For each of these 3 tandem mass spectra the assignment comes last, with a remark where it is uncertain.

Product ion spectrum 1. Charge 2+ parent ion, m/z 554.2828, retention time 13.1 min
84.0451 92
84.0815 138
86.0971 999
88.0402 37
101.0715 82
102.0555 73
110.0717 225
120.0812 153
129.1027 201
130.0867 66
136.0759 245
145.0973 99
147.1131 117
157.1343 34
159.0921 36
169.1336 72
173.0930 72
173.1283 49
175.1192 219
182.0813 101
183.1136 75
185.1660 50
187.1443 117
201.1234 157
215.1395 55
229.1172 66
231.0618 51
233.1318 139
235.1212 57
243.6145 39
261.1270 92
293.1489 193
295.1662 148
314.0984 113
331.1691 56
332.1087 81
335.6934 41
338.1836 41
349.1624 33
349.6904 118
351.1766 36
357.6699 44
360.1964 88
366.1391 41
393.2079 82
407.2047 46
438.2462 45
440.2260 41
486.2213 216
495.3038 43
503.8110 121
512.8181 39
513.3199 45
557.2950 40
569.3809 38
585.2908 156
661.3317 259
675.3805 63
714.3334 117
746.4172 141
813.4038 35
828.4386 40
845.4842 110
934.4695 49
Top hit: unknown

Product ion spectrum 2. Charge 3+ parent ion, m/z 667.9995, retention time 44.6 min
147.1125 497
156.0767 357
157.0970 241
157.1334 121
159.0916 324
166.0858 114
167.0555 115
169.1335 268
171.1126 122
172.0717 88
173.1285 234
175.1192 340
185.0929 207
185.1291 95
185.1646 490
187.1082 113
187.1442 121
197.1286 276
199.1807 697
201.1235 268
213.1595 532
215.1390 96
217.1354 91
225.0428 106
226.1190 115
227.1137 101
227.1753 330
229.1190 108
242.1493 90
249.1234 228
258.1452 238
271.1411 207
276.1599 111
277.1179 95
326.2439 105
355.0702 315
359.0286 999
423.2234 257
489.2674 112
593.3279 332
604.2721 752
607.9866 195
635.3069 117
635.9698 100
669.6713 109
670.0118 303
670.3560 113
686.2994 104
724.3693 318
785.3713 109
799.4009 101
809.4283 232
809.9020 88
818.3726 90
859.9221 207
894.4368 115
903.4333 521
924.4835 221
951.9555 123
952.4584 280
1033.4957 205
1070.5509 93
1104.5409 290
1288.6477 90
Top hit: unknown

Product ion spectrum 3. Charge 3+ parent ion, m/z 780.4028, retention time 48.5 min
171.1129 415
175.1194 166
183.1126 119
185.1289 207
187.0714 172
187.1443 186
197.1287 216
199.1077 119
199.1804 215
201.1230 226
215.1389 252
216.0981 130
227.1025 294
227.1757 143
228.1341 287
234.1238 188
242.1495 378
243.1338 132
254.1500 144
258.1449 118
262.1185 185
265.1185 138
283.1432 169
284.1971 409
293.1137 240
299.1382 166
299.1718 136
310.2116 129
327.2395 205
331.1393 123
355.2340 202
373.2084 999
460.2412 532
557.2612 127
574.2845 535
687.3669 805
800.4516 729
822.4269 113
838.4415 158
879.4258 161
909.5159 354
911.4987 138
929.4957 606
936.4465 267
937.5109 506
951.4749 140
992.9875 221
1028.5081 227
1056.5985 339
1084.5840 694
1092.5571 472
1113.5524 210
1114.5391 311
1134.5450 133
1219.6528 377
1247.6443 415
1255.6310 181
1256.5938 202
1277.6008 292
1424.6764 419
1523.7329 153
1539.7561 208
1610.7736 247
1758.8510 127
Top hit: no confident match

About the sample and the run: Derived from Homo sapiens. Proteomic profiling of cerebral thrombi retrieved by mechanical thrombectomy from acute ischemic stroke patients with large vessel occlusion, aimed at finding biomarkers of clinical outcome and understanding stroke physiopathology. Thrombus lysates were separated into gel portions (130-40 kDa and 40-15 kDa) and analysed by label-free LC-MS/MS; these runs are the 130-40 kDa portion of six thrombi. Experimental condition: material: cerebral thrombus; clinical group: acute ischemic stroke with large vessel occlusion; treatment: mechanical thrombectomy; extract: gel portion 130-40 kDa, in-gel tryptic digest. The digestion used trypsin. These are HCD spectra acquired on Q Exactive.